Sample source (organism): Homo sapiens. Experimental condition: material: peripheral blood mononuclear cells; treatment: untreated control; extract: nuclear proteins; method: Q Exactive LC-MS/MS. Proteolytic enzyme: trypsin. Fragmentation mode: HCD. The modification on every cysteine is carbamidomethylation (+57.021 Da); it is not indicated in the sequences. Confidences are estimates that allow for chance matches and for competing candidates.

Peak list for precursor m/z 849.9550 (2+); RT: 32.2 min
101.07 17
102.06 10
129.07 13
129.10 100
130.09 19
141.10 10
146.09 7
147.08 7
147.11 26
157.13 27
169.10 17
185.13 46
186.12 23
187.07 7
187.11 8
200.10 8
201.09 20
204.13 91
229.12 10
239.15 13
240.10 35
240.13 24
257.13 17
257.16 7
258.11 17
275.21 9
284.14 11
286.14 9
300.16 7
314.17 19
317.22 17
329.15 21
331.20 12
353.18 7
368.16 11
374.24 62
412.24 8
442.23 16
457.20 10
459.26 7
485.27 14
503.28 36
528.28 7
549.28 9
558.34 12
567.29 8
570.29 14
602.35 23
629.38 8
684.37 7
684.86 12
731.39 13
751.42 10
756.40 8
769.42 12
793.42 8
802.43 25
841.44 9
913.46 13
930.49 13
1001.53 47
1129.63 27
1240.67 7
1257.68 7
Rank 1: IAEQQKAQAEVEGLGK
Estimated confidence: secure
Mods: none | Molecular formula: C72H123N21O26 | Theoretical neutral mass: 1697.8948 Da | Mass error: +0.4 ppm | Backbone bonds with an ion: 15 of 15 | Protein match: Plectin (PLEC, Q15149) | Taxon: Homo sapiens
Identified fragments: 129.10 = y(1)-H2O; 204.13 = y(2); 374.24 = y(4); 1001.53 = y(10); 185.13 = b(2); 503.28 = y(5); 240.10 = int(EQ-H2O); 157.13 = a(2); 1129.63 = y(11); 147.11 = y(1); 802.43 = y(8); 602.35 = y(6); 186.12 = y(2)-H2O; 329.15 = int(AEQ); 201.09 = int(AE); 130.09 = y(1)-NH3; 314.17 = b(3); 317.22 = y(3); 258.11 = int(EQ); 257.13 = int(QQ); 101.07 = Q immonium; 442.23 = b(4); 485.27 = y(5)-H2O; 570.29 = b(5); 913.46 = y(9)-NH3; 930.49 = y(9); 731.39 = y(7); 769.42 = b(7); 684.86 = y(13)-NH3++; 102.06 = E immonium; 751.42 = b(7)-H2O; 229.12 = int(EV); 457.20 = int(AEQQ); 841.44 = precursor-NH3++; 286.14 = int(VEG); 549.28 = b(10)++; 793.42 = y(15)++; 200.10 = int(AQ); 187.11 = y(2)-NH3; 1257.68 = y(12); 684.37 = y(13)-H2O++; 300.16 = int(AEV); 187.07 = int(EG); 257.16 = int(QK)